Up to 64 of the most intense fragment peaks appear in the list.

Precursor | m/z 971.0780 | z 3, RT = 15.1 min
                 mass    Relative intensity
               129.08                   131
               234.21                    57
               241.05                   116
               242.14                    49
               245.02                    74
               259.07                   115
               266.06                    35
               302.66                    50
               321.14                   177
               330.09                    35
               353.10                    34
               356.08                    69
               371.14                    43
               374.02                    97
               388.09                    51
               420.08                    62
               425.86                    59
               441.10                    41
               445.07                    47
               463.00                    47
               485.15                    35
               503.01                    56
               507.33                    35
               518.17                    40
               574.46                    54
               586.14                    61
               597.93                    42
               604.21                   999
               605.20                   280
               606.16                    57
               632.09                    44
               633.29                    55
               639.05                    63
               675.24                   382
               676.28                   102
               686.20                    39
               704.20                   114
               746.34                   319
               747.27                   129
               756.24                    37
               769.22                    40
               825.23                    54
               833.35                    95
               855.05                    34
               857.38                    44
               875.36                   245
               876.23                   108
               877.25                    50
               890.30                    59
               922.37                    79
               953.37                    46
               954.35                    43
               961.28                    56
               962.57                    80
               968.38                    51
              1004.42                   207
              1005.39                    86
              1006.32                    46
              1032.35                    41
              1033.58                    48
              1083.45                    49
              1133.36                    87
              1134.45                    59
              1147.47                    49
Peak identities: 321.14 [y3 +SSK]; 420.08 [y4 +V]; 507.33 [y5 +S]; 604.21 [y6 +P]; 302.66 [y6++]; 675.24 [y7 +A]; 746.34 [y8 +A]; 374.02 [y8++]; 875.36 [y9 +E]; 1004.42 [y10 +E]; 1133.36 [y11 +E]; 518.17 [b4]; 633.29 [b5 +D]; 704.20 [b6 +A]; 833.35 [b7 +E]; 961.28 [b8 +Q]; 1032.35 [b9 +A]; 1147.47 [b10 +D]; 825.23 [b14++]; 1083.45 [b18++]; 129.08 [y1-H2O]; 857.38 [y9-H2O]; 371.14 [b3-H2O]; 686.20 [b6-H2O]; 605.20 [y6 13C]; 747.27 [y8 13C]; 876.23 [y9 13C]; 1005.39 [y10 13C]; 1134.45 [y11 13C]
Match: IKM[Oxidation]EDAEQADEEDEEEEEAAPSVSSK (high, 99%)
Mods: oxidation on M3 | Formula: C116H183N29O56S | Calculated monoisotopic mass: 2910.2084 Da | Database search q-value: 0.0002 | Protein match: DNA topoisomerase 2 (Top2, P15348) | Taxon: Drosophila melanogaster | Order not shown by the fragments: I1-E4, E11-E14, S24-K26

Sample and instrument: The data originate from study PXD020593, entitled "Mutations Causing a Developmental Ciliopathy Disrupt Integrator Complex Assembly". The study covers Drosophila melanogaster and Homo sapiens. The sample was digested using trypsin. For these measurements the instrument was Orbitrap Fusion. Expect fragment mass errors of up to 0.5 m/z.